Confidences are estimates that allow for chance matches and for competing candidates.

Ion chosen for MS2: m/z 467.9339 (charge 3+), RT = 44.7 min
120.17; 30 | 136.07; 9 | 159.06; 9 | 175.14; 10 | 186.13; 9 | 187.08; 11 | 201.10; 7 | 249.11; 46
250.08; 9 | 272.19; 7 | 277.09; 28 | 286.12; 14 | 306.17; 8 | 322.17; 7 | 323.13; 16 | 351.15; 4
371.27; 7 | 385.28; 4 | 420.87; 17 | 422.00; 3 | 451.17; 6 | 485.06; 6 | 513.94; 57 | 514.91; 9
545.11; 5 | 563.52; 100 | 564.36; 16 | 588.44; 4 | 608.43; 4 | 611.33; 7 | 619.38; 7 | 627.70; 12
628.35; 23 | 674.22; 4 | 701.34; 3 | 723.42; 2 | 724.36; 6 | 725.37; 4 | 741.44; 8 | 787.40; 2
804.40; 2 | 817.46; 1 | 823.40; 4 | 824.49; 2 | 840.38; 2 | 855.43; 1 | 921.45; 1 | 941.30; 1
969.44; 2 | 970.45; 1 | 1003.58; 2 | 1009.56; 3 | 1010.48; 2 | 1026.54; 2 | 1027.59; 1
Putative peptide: FEVGEVITVRPR
ID confidence: 0.99
Runners-up: -
Calculated monoisotopic mass: 1400.7776 Da
Precursor error: +1.6 ppm
Share of listed intensity explained: 60%
Bonds covered: 8 of 11
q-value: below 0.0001
Observed mass: 1400.780 Da
Fragment ions:
120.17; 30 "?" | 136.07; 9 "?" | 159.06; 9 "?" | 175.14; 10 "y1" | 186.13; 9 "?" | 187.08; 11 "?" | 201.10; 7 "?" | 249.11; 46 "a2"
250.08; 9 "?" | 272.19; 7 "y2" | 277.09; 28 "b2" | 286.12; 14 "?" | 306.17; 8 "?" | 322.17; 7 "b6-H2O(2+)" | 323.13; 16 "?" | 351.15; 4 "?"
371.27; 7 "y6(2+)" | 385.28; 4 "?" | 420.87; 17 "y7(2+)" | 422.00; 3 "?" | 451.17; 6 "?" | 485.06; 6 "?" | 513.94; 57 "y9(2+)" | 514.91; 9 "?"
545.11; 5 "?" | 563.52; 100 "y10(2+)" | 564.36; 16 "?" | 588.44; 4 "?" | 608.43; 4 "?" | 611.33; 7 "y5-NH3" | 619.38; 7 "?" | 627.70; 12 "y11(2+)"
628.35; 23 "y5" | 674.22; 4 "?" | 701.34; 3 "?" | 723.42; 2 "?" | 724.36; 6 "?" | 725.37; 4 "?" | 741.44; 8 "y6" | 787.40; 2 "?"
804.40; 2 "?" | 817.46; 1 "?" | 823.40; 4 "?" | 824.49; 2 "?" | 840.38; 2 "y7" | 855.43; 1 "?" | 921.45; 1 "?" | 941.30; 1 "?"
969.44; 2 "?" | 970.45; 1 "?" | 1003.58; 2 "?" | 1009.56; 3 "y9-NH3" | 1010.48; 2 "y9-NH3 iso1" | 1026.54; 2 "y9" | 1027.59; 1 "y9 iso1"

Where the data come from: Cleaved with trypsin. Instrument and fragmentation method: Orbitrap Fusion, HCD. Expect fragment mass errors of up to 0.5 m/z.